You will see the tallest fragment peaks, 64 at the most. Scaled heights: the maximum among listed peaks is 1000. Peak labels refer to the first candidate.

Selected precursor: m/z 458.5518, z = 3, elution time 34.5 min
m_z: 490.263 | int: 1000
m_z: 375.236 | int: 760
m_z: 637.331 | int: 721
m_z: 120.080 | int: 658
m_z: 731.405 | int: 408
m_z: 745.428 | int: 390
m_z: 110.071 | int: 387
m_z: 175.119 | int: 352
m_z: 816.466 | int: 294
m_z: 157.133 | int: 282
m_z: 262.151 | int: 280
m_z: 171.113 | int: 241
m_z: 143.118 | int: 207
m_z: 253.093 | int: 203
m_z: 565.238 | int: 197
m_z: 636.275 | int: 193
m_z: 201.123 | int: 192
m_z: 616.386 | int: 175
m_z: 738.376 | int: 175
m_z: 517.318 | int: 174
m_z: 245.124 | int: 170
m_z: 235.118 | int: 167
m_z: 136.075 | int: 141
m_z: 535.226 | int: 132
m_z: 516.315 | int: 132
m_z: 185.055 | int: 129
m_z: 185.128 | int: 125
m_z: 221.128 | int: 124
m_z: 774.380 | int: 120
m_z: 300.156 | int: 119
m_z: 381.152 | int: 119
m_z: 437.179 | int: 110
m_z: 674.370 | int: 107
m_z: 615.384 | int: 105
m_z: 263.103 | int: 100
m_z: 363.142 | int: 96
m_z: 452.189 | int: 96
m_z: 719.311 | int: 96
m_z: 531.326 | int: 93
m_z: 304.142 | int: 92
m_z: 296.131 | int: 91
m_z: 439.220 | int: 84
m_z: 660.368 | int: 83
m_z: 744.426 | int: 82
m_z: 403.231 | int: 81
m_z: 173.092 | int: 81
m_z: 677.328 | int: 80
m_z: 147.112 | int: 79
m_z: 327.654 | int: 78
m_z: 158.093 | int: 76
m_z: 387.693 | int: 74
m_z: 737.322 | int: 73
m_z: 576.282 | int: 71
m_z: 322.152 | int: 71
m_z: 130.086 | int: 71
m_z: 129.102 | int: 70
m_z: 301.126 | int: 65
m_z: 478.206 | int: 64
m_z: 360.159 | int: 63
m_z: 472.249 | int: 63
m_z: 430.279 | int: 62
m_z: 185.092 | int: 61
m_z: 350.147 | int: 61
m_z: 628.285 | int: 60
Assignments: 110.071 (immonium H); 120.080 (immonium F); 158.093 (y1-NH3); 173.092 (AT internal); 175.119 (y1); 185.092 (b2); 201.123 (IS internal); 235.118 (PH internal); 245.124 (y2-NH3); 253.093 (HD internal); 262.151 (y2); 263.103 (FD internal); 304.142 (b3-H2O); 322.152 (b3); 350.147 (PHD internal); 360.159 (b7-H2O 2+); 375.236 (y3); 381.152 (HDQ internal); 437.179 (b4); 452.189 (HDQA internal); 472.249 (y4-H2O); 478.206 (PHDQ internal); 490.263 (y4); 565.238 (b5); 636.275 (b6); 637.331 (y5); 719.311 (b7-H2O); 737.322 (b7); 738.376 (y6)
Match: SPHDQATFDISR (99%)
Formula: C58H88N18O21
Precursor mass error: -2.6 ppm
Neutral mass: 1372.634 Da
Order not shown by the fragments: S1-P2
Apparently also in the isolation window: DNGSNPHGYLPTHYEK [z=4] - 147.112 (y1); 439.220 (y3); 576.282 (y4); 677.328 (y5); 774.380 (y6)

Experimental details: Species of origin: Arabidopsis thaliana. Sample conditions: genotype: DCS3 overexpression (HA tag); treatment: immunoprecipitation bait DCS3 (HA tag). Digestion: trypsin. Spectra were acquired by HCD fragmentation; the instrument was Orbitrap Fusion.